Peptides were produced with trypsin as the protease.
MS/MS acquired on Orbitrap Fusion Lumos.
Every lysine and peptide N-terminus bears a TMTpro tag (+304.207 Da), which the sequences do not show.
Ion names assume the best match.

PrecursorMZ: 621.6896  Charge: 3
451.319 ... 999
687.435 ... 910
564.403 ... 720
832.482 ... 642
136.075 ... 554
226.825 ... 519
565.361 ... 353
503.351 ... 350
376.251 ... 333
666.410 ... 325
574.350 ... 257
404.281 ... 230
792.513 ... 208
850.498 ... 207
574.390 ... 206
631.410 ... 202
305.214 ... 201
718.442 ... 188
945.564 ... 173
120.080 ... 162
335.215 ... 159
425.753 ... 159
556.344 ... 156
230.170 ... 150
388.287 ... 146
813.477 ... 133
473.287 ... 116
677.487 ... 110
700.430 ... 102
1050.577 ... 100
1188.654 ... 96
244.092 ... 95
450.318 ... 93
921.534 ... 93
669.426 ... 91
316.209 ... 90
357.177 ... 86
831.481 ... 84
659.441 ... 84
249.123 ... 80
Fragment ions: y1 (451.319); y2 (565.361); y3 (666.410); y4 (813.477); b1 (376.251); b3 (574.350); b4 (687.435); b5 (850.498); b6 (921.534); b7 (1050.577); b3-H2O (556.344); b4-H2O (669.426); b5-H2O (832.482); a4 (659.441); internal FT (249.123); Imm-F (120.080); Imm-Y (136.075); whole tag (305.214)
Suggested sequence: APTLYAEFTNK, probability 99%
Chemical formula: C74[13C]14H137N15[15N]4O24; Monoisotopic mass: 1862.0435 Da; Precursor mass error: +1.9 ppm; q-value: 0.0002
Apparently also in the isolation window: VVAGSNLQDIIK [z=3] - b2 (503.351); y2 (564.403); b3 (574.390); b4 (631.410); y3 (677.487); b5 (718.442); y4 (792.513); b7 (945.564); b9 (1188.654)